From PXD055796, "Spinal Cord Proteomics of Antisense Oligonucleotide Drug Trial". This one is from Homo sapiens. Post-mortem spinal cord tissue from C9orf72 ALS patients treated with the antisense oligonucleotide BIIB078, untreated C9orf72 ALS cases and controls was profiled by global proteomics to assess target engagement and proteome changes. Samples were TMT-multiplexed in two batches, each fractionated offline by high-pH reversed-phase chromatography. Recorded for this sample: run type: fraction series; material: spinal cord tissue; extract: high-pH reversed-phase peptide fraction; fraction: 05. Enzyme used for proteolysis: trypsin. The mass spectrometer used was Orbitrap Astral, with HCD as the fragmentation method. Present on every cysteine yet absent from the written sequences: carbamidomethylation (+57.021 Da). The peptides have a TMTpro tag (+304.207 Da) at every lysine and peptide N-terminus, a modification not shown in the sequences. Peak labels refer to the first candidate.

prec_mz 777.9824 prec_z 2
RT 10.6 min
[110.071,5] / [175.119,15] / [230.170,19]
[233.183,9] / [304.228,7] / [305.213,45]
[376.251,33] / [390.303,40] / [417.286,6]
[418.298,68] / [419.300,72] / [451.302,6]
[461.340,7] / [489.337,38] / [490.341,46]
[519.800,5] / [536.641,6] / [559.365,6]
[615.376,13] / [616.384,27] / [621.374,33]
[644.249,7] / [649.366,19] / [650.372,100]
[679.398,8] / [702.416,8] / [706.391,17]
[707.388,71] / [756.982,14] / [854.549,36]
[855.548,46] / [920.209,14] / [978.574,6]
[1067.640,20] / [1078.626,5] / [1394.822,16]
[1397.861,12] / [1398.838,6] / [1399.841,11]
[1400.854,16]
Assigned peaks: 175.119 = y1 | 854.549 = y8 | 376.251 = b1 | 489.337 = b2 | 461.340 = a2 | 305.213 = whole tag
First choice: ALPDGPVTIVIR
Confidence: 90%
Modified residues: only the fixed ones | Calculated monoisotopic mass: 1553.9466 Da | Mass error: +2.4 ppm | Share of listed intensity explained: 18% | Bonds covered: 4 of 11 | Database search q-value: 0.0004 | Organism: Homo sapiens